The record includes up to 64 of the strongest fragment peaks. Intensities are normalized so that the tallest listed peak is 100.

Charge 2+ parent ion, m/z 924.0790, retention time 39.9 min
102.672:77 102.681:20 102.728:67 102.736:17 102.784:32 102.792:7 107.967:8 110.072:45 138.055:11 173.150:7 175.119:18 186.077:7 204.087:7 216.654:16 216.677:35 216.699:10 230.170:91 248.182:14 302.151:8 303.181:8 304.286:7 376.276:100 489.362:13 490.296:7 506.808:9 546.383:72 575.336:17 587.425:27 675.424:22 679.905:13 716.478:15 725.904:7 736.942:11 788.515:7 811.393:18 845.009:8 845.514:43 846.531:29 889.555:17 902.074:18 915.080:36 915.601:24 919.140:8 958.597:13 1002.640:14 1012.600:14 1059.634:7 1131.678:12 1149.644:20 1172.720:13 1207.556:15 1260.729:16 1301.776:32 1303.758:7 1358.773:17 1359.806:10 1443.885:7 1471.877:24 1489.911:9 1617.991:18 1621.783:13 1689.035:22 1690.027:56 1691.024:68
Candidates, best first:
1. (+229.16)-K(+229.16)EELTLEGIK(+229.16): 99%
PTMs: a TMT 6/10/11-plex tag on the N-terminus, a TMT 6/10/11-plex tag on K1 and a TMT 6/10/11-plex tag on K10; Molecular formula: C75[13C]12H150N15[15N]3O24; Theoretical neutral mass: 1846.1384 Da; Intensity explained: 42%; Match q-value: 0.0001; Measured neutral mass: 1846.143 Da; Stretches of unproven order: none
Fragment annotation:
230.17	cleaved tag
376.28	y1
489.36	y2
546.38	y3
587.43	b1
675.42	y4
679.91	b8++
716.48	b2
788.52	y5
845.51	b3
889.56	y6
915.08	parent-H2O++
958.60	b4
1002.64	y7
1059.63	b5
1131.68	y8
1172.72	b6
1260.73	y9
1301.78	b7
1358.77	b8
1443.89	a9
1471.88	b9

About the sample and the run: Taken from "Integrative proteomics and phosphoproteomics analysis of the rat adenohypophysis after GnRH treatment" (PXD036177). Sample source (organism): Rattus norvegicus. Sample details: material: adenohypophysis; multiplexed conditions: negative control and GnRH (gonadorelin) treated. The peptides result from digestion with trypsin. Run on Q Exactive HF, fragmented with HCD.